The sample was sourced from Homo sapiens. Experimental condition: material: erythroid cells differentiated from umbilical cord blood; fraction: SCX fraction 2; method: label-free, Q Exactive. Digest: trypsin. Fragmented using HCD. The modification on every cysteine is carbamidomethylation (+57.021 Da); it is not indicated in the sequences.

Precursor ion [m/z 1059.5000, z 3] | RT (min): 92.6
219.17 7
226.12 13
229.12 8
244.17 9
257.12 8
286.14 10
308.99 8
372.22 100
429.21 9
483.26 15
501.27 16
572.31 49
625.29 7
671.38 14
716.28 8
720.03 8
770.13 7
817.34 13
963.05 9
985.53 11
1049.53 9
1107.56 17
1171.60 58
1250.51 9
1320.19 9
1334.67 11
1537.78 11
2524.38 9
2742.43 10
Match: TAQQN[+0.9840]GDTPEAQGLDITTYGESNLVAEPQK (highly likely, 85%)
PTMs: deamidation on N5
Molecular formula: C133H210N36O54
Calculated mass: 3175.4793 Da
Precursor mass error: -0.4 ppm
Explained intensity: 73%
Species: Homo sapiens
Neutral mass: 3175.478 Da
Order not shown by the fragments: T1-Q4, N5-D7, P9-T18, G20-E21, S22-L24, P28-K30
Peak labels: 226.12 -> internal-PQ; 229.12 -> internal-LD; 257.12 -> internal-QQ; 286.14 -> internal-GLD; 372.22 -> y(3); 429.21 -> b(4); 483.26 -> y(4)-H2O; 501.27 -> y(4); 572.31 -> y(5); 671.38 -> y(6); 716.28 -> b(7); 817.34 -> b(8); 985.53 -> y(9); 1171.60 -> y(11); 1334.67 -> y(12)